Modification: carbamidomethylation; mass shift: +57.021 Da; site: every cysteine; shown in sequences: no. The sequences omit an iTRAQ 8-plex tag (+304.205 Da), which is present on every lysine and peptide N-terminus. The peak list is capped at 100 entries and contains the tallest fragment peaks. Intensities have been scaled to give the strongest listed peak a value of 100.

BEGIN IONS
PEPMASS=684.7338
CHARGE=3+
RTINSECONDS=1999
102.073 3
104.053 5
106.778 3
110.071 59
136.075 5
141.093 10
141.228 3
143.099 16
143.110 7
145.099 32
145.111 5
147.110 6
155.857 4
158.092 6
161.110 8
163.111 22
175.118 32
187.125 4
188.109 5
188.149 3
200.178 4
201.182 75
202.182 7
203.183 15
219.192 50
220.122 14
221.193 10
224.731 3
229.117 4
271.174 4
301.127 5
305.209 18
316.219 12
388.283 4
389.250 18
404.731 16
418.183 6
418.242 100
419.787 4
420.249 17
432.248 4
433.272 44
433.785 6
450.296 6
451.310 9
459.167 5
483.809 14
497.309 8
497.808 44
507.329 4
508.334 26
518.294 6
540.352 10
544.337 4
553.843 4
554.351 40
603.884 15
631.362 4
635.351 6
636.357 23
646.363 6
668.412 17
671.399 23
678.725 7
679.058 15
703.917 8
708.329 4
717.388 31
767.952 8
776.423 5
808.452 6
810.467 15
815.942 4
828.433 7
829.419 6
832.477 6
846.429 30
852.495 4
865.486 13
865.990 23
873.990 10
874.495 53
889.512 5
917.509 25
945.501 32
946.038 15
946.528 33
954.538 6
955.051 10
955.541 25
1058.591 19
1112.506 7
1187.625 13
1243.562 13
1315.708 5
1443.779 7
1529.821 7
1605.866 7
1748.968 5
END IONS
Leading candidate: QKELVEAQETIR
Conf.: 99%
Molecular formula: C75[13C]14H154N24[15N]2O28 | Error: -2.0 ppm | Bond coverage: 10 of 11 | Taxon: Penaeus vannamei | Neutral mass: 2051.180 Da | Order not shown by the fragments: T10-I11
Fragment assignments: y1-NH3 at 158.09, y1 at 175.12, y2-NH3 at 271.17, y3 at 389.25, b1 at 433.27, b3++ at 497.81, y4 at 518.29, b4++ at 554.35, b5++ at 603.88, b6++ at 668.41, prec-H2O+++ at 678.73, prec-NH3+++ at 679.06, b7++ at 703.92, y6 at 717.39, b8++ at 767.95, y11++ at 810.47, b9++ at 832.48, y7 at 846.43, b10-H2O++ at 873.99, b10-NH3++ at 874.50, y8 at 945.50, y9 at 1058.59, y10 at 1187.63

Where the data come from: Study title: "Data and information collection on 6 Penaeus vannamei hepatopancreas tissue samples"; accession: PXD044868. The sample was obtained from Penaeus vannamei. The protein sample was treated with trypsin for digestion. Data acquired on Q Exactive HF.